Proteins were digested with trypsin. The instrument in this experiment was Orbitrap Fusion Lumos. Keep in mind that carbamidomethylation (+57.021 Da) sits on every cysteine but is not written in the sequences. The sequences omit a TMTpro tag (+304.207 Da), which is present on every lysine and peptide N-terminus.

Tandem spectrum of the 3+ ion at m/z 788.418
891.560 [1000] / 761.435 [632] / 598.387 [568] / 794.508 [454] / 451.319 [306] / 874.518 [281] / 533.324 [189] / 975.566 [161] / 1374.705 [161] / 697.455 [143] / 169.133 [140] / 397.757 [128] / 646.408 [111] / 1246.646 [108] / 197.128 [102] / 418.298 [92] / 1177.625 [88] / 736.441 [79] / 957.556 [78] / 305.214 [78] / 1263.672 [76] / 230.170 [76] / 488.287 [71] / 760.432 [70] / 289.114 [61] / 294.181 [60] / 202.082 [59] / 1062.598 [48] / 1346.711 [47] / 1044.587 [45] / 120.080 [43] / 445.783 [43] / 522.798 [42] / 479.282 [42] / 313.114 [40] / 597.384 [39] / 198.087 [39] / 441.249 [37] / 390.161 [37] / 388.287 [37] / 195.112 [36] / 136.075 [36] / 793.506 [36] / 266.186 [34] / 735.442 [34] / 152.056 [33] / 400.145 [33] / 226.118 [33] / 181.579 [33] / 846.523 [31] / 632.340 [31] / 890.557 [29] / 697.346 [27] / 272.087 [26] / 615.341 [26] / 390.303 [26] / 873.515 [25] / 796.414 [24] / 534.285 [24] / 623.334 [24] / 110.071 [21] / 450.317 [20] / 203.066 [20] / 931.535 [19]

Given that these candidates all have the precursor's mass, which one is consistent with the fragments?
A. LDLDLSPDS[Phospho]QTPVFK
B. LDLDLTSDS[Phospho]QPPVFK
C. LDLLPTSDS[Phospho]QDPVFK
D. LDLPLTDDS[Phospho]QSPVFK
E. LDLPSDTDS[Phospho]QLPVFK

The answer is B. The number of matched b and y ions is 10 for A, 14 for B, 8 for C, 8 for D and 8 for E.

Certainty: 0.98
Annotated peaks: 451.319 [y1 +K], 598.387 [y2 +F], 697.455 [y3 +V], 794.508 [y4 +P], 397.757 [y4^2+], 891.560 [y5 +P], 418.298 [b1 +L], 533.324 [b2 +D], 646.408 [b3 +L], 761.435 [b4 +D], 874.518 [b5 +L], 975.566 [b6 +T], 1062.598 [b7 +S], 1177.625 [b8 +D], 957.556 [b6-H2O], 1044.587 [b7-H2O], 1246.646 [b9-H3PO4], 1374.705 [b10-H3PO4], 390.303 [a1], 846.523 [a5], 169.133 [int PV-CO], 195.112 [int PP], 197.128 [int PV], 203.066 [int SD], 226.118 [int QP], 294.181 [int PPV], 441.249 [int PPVF], 120.080 [imm. F], 305.214 [cleaved tag]